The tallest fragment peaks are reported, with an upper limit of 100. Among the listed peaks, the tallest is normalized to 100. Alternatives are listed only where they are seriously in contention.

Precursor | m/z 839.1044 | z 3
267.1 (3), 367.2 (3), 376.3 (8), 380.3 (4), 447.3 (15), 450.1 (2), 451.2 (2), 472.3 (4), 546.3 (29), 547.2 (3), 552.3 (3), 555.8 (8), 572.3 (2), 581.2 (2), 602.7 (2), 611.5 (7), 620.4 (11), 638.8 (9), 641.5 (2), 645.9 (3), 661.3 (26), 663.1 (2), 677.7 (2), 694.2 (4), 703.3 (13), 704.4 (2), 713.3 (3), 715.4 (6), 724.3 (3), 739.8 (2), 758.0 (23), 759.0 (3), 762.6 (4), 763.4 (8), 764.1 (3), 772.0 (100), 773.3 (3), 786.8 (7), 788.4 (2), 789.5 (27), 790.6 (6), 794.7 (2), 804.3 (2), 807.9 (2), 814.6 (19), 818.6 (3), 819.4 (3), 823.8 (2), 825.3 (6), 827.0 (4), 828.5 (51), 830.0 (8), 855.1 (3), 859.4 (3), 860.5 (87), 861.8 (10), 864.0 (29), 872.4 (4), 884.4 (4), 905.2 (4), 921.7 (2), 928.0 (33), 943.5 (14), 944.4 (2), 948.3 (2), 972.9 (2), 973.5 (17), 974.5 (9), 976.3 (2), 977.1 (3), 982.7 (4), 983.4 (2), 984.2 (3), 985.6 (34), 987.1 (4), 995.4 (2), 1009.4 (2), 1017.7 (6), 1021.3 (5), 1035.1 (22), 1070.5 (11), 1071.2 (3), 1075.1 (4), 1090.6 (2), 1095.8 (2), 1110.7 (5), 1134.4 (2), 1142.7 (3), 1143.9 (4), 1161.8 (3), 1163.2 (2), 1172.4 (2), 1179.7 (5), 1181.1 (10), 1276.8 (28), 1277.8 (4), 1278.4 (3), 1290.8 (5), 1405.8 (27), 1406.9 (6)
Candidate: [+229.1629]-HNAYVEFADEHIAQDVAK[+229.1629] (prob. 99%)
Mods: a TMT 6/10/11-plex tag on the N-terminus and a TMT 6/10/11-plex tag on K18; Molecular formula: C107[13C]8H173N27[15N]2O34; Calculated mass: 2514.2909 Da; Precursor error: +0.2 ppm; Share of listed intensity explained: 73%; Cleavages seen: 16 of 17; Stretches of unproven order: N2-A3
Fragment ions:
b1	367.2
y1	376.3
y2	447.3
y3	546.3
y3 13C	547.2
b3	552.3
y9++	620.4
b9++	638.8
y4	661.3
b10++	703.3
b4	715.4
b11++	772.0
y5	789.5
y5 13C	790.6
b5	814.6
b12++	828.5
y6	860.5
b13++	864.0
b14++	928.0
b6	943.5
b6 13C	944.4
y7	973.5
y7 13C	974.5
y15++	982.7
b15++	985.6
b16++	1035.1
b17++	1070.5
y17++	1075.1
b7	1090.6
y8	1110.7
b8	1161.8
b9	1276.8
b9 13C	1277.8
b10	1405.8
b10 13C	1406.9

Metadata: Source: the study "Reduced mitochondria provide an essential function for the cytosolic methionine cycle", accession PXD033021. Species of origin: Paratrimastix pyriformis. Conditions of this sample: material: cells; tmt channels: differential centrifugation subcellular fractions (LOPIT). The digesting enzyme was trypsin. Acquired on Orbitrap Fusion with CID. Expect fragment mass errors of up to 0.5 m/z.